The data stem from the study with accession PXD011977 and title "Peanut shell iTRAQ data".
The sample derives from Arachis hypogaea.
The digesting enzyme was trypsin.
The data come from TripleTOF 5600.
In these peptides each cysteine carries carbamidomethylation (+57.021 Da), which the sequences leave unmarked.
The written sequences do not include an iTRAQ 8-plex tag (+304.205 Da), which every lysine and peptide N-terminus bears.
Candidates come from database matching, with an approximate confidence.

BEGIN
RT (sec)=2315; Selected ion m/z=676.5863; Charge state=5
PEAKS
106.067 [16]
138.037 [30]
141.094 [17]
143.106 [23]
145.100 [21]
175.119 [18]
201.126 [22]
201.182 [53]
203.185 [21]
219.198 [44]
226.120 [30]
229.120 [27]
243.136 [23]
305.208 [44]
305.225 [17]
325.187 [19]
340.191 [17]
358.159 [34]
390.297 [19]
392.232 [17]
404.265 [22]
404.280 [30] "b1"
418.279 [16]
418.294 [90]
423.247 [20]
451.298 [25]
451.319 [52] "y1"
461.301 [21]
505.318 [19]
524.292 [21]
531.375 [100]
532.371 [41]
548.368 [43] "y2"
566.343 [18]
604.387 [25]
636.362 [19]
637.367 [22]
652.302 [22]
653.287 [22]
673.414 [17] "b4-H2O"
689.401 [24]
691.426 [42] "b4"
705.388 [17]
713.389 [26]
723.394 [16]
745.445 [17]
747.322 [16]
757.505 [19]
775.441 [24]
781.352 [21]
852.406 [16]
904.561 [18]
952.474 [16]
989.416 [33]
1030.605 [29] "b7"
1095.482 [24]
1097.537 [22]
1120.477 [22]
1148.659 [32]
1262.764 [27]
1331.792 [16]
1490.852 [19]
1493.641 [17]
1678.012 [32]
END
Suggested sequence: VTVSPLELEDANEPPLNIYKPK
Match probability: 90%
Modifications: only the fixed ones
Molecular formula: C133[13C]21H252N35[15N]3O45
Theoretical neutral mass: 3377.9214 Da
Bond coverage: 5 of 21
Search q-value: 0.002
Stretches of unproven order: T2-S4, P5-E7, L8-K20